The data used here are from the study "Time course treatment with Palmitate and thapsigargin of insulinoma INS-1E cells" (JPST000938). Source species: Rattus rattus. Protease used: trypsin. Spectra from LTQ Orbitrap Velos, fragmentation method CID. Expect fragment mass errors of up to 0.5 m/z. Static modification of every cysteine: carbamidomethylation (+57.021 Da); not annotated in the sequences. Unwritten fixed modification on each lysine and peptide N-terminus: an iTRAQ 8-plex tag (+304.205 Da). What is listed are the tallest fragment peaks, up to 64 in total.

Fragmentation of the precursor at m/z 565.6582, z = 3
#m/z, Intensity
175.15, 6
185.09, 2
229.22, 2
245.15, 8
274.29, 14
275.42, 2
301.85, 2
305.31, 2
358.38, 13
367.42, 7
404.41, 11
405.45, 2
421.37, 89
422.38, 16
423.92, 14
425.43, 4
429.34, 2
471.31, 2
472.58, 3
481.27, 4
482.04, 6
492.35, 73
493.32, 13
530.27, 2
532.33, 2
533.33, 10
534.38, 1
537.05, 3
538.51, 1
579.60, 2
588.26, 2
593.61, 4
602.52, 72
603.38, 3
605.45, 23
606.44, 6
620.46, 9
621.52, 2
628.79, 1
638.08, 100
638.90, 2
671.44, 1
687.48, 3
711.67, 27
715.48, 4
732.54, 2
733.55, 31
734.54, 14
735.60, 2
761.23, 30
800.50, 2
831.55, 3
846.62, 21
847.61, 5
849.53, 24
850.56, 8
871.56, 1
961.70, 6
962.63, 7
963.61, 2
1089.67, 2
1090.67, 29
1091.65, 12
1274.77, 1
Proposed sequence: VESLLDELAFVR
Conf.: almost certain, 99%
Runners-up: none
Monoisotopic mass: 1693.9557 Da | Precursor error: -1.8 ppm | Explained intensity: 88% | Bonds covered: 11 of 11 | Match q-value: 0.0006 | Measured neutral mass: 1693.953 Da
Fragment matches:
175.15  y1
274.29  y2
421.37  y3
492.35  y4
605.45  y5
849.53  y7
425.43  y7²⁺
962.63  y8
482.04  y8²⁺
404.41  b1
533.33  b2
620.46  b3
733.55  b4
846.62  b5
423.92  b5²⁺
961.70  b6
1090.67  b7
602.52  b8²⁺
1274.77  b9
638.08  b9²⁺
711.67  b10²⁺
761.23  b11²⁺
831.55  y7-H2O
715.48  b4-H2O
537.05  b7-H2O²⁺
593.61  b8-H2O²⁺
405.45  b1 13C
422.38  y3 13C
493.32  y4 13C
534.38  b2 13C
606.44  y5 13C
621.52  b3 13C
847.61  b5 13C
850.56  y7 13C
963.61  y8 13C
1091.65  b7 13C